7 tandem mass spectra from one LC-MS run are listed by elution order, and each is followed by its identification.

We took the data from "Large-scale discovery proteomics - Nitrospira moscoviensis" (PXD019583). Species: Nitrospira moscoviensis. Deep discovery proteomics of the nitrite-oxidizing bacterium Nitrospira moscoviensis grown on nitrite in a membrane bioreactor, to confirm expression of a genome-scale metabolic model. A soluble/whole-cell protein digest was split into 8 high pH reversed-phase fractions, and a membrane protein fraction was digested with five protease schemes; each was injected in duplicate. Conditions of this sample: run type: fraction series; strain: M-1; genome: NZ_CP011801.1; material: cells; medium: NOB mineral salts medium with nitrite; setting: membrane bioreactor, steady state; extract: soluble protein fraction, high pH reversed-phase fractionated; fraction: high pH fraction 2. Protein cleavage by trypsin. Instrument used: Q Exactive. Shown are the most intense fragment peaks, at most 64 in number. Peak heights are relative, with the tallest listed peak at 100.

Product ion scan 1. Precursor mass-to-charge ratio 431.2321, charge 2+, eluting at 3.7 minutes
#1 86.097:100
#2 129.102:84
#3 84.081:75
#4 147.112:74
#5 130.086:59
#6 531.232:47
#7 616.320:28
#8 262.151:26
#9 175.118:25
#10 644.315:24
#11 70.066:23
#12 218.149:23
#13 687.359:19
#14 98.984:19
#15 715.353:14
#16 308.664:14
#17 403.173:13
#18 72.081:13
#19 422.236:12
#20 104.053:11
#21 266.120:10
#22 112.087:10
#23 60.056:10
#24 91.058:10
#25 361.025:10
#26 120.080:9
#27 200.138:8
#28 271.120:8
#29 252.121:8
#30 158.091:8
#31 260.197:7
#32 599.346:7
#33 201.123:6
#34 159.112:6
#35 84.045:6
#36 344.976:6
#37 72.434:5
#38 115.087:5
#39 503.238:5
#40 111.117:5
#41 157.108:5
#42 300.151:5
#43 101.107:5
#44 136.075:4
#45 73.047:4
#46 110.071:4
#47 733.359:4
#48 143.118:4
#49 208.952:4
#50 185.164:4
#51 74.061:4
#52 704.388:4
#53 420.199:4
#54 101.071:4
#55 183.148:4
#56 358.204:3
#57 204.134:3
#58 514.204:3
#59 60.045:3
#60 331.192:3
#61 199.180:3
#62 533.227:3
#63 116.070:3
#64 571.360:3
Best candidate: MRDQLAK, probability 95%
Fragment assignments:
y1	147.112
y2	218.149
b3	403.173
b4	531.232
b4^2+	266.120
b5	644.315
b6	715.353
y1-H2O	129.102
y1-NH3	130.086
y2-H2O	200.138
y2-NH3	201.123
b2-NH3	271.120
b4-NH3	514.204
a4	503.238
a5	616.320
a6	687.359
imm(Q-NH3)	84.045
imm(K-NH3)	84.081
imm(L/I)	86.097
imm(Q)	101.071
imm(K)	101.107
imm(M)	104.053
imm(R-NH3)	112.087

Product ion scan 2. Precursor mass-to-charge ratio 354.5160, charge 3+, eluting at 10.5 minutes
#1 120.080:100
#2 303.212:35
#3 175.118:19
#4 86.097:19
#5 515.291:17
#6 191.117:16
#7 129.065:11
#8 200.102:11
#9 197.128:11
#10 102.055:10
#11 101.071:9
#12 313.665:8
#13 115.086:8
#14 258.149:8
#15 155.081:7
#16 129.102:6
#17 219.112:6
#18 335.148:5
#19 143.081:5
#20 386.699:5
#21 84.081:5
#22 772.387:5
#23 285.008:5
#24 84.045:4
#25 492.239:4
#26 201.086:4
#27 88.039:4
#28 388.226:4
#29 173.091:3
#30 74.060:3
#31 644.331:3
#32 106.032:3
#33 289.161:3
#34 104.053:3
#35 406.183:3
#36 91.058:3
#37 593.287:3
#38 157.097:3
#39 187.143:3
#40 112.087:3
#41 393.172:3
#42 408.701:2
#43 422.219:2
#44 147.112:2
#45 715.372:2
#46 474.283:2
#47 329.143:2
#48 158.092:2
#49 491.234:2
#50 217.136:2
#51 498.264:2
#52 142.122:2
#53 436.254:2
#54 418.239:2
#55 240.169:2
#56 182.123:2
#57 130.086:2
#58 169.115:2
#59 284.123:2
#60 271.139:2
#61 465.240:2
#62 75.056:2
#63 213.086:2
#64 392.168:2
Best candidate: FAAGAEPDKR, probability 99%
Fragment assignments:
y1	175.118
y2	303.212
y3	418.239
y4	515.291
y4^2+	258.149
y5	644.331
y6	715.372
y7	772.387
y7^2+	386.699
y8^2+	422.219
b2	219.112
y1-NH3	158.092
y4-NH3	498.264
y5-H2O^2+	313.665
a2	191.117
int. AG-CO	101.071
int. AA-CO	115.086
int. AG	129.065
int. AA	143.081
int. AE-CO	173.091
int. AAG	200.102
int. AE	201.086
int. PD	213.086
int. AAGA	271.139
int. AGAE	329.143
imm(E-H2O)	84.045
imm(K-NH3)	84.081
imm(D)	88.039
imm(E)	102.055
imm(R-NH3)	112.087
imm(F)	120.080

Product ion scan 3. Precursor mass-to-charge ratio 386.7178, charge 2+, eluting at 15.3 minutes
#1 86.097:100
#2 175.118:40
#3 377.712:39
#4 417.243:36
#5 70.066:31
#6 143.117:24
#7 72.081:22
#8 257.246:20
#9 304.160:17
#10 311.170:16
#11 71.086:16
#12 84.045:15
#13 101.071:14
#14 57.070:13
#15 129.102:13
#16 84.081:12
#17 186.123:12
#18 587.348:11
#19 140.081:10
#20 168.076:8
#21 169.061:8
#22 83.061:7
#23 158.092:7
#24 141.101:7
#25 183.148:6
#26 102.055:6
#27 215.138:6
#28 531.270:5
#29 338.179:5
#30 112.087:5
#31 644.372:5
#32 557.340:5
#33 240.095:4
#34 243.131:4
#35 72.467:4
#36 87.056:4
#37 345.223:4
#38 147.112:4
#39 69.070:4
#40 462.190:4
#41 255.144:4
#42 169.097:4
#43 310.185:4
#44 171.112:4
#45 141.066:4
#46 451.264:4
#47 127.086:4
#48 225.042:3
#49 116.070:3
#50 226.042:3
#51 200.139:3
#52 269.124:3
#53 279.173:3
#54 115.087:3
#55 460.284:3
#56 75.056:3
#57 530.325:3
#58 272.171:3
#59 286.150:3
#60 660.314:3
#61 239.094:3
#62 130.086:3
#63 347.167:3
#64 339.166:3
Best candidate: QGGILER, probability 99%
Fragment assignments:
y1	175.118
y2	304.160
y3	417.243
y4	530.325
y5	587.348
y6	644.372
y2-H2O	286.150
b2-H2O	168.076
b2-NH3	169.061
b4-H2O	338.179
b4-NH3	339.166
b5-H2O	451.264
a1	101.071
a2	158.092
parent-H2O^2+	377.712
int. GI-CO	143.117
int. GI	171.112
int. LE-CO	215.138
int. LE	243.131
imm(E-H2O)	84.045
imm(L/I)	86.097
imm(E)	102.055
imm(R-NH3)	112.087

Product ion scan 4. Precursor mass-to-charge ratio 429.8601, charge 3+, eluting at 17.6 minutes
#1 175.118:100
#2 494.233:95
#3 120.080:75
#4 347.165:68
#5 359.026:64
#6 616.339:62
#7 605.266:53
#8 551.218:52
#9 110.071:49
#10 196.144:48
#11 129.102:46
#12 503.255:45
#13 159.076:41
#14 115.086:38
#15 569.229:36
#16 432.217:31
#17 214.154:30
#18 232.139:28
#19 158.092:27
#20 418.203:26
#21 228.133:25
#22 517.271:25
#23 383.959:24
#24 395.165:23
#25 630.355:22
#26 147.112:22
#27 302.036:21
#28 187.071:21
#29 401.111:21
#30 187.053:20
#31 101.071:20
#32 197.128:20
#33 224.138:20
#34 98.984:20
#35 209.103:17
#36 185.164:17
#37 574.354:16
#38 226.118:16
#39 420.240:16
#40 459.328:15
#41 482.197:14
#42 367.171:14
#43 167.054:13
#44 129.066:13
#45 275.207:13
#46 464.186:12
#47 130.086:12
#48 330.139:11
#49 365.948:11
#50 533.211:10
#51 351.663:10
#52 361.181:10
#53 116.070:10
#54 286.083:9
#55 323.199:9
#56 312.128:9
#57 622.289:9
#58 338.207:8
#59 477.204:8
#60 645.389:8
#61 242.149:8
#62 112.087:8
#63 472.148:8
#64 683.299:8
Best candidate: DAAHSSPQFGDR, probability 99%
Fragment assignments:
y1	175.118
y3	347.165
y4	494.233
y5	622.289
b2	187.071
b4	395.165
b5	482.197
b6	569.229
y1-NH3	158.092
y3-NH3	330.139
y4-NH3	477.204
y5-NH3	605.266
y6-NH3^2+	351.663
b5-H2O	464.186
b6-H2O	551.218
a2	159.076
a4	367.171
int. AH	209.103
int. PQ	226.118
int. HSS	312.128
imm(Q)	101.071
imm(H)	110.071
imm(R-NH3)	112.087
imm(F)	120.080

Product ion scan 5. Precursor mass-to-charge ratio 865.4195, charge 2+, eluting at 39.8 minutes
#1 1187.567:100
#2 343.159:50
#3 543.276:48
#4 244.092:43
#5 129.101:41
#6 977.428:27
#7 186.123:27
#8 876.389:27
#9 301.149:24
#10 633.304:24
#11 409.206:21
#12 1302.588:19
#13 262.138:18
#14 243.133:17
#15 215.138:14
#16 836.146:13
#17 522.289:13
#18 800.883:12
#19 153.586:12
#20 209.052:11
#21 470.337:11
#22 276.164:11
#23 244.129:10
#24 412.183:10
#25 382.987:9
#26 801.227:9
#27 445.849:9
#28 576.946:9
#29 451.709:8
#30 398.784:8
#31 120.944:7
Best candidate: IEGKDPLTGGEPMETR, probability 90%
Fragment assignments:
y2	276.164
y5	633.304
y8	876.389
y9	977.428
y11	1187.567
y12	1302.588
b2	243.133
b5	543.276
a2	215.138
int. GK	186.123
int. GGE	244.092
int. KD	244.129
int. GKD	301.149

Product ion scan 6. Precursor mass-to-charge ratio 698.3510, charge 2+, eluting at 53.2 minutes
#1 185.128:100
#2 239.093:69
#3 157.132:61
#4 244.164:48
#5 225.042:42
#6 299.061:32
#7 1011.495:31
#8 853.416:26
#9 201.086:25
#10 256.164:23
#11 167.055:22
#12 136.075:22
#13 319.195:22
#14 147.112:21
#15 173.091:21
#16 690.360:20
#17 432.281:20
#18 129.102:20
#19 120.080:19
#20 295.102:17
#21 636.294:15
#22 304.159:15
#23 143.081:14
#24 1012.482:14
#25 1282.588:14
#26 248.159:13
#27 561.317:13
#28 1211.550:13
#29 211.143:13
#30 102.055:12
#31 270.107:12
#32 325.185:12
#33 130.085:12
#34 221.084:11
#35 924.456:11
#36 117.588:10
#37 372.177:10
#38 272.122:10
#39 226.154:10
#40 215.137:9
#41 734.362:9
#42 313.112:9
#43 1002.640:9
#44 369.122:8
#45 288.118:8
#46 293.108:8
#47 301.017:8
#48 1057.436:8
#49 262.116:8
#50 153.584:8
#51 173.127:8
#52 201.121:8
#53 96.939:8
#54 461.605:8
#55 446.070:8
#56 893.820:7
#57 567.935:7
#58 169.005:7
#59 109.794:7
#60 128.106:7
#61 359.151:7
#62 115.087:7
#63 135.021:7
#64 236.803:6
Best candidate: LAAESAYEEIATK, probability 99%
Fragment assignments:
y1	147.112
y2	248.159
y3	319.195
y4	432.281
y5	561.317
y6	690.360
y7	853.416
y8	924.456
y9	1011.495
y12	1282.588
b2	185.128
b3	256.164
y1-H2O	129.102
y1-NH3	130.085
a2	157.132
int. AES-H2O	270.107
int. AAE	272.122
int. AES	288.118
int. AAES	359.151
int. EEI	372.177
imm(E)	102.055
imm(Y)	136.075

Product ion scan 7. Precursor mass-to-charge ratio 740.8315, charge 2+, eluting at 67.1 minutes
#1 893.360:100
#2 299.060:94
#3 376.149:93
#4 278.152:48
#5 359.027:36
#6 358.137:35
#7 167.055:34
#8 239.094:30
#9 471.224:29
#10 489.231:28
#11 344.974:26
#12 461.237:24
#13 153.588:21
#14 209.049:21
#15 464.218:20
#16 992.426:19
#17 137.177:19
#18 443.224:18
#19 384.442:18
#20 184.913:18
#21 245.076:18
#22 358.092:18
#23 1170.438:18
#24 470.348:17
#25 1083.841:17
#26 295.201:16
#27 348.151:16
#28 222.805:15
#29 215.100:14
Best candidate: (-17.03)-QYTLVGQDEADMK, probability 90%
Fragment assignments:
y2	278.152
y4	464.218
y8	893.360
y9	992.426
b3	376.149
b4	489.231
b3-H2O	358.137
b4-H2O	471.224
a3	348.151
a4	461.237
int. DE	245.076